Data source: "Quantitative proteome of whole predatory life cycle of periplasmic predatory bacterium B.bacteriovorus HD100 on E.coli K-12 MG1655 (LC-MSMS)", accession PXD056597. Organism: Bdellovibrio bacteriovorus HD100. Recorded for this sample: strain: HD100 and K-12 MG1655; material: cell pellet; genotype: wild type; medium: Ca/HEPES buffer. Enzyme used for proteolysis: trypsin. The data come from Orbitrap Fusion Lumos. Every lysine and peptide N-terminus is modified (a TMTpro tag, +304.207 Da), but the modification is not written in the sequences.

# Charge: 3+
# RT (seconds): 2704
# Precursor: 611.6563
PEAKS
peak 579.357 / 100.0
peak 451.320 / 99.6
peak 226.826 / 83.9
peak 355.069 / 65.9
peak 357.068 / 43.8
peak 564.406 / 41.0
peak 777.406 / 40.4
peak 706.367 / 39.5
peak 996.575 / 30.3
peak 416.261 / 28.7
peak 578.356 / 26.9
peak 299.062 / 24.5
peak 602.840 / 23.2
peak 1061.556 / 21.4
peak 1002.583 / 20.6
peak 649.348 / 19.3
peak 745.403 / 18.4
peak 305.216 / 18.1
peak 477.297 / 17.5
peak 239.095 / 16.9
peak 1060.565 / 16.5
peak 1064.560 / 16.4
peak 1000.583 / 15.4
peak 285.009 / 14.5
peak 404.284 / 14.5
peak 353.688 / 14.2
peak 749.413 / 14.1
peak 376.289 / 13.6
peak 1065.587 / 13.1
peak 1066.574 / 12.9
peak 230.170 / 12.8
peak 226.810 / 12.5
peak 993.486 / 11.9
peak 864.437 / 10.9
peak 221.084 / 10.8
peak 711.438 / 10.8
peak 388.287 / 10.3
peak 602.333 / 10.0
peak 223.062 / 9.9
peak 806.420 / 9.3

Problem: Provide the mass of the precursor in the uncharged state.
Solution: The neutral mass is 1831.947 Da, from (m/z − 1.00728) × 3.

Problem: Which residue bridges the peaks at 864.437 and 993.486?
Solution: The gap comes to 129.049. The residue that fits is glutamate (E), residue mass 129.043.

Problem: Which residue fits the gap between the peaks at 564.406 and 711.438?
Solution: Taking the difference yields 147.032, in agreement with methionine (M) with oxidation, residue mass 147.035.

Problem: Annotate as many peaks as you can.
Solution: 451.32 y1, 564.41 y2, 711.44 y3, 477.30 b2, 649.35 b4, 706.37 b5, 777.41 b6, 864.44 b7, 993.49 b8, 749.41 a6, 305.22 intact tag

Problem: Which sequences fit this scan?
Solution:
1. TAGDGASEEM[Oxidation]LK - very high

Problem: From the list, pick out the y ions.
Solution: y1, y2 and y3.

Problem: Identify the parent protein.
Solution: Ribonuclease G (cafA, Q6MGS1), residues 186 to 197.

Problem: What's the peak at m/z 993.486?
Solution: At m/z 993.486 the ion is b8, which denotes the first 8 residues (TAGDGASE), charge 1+.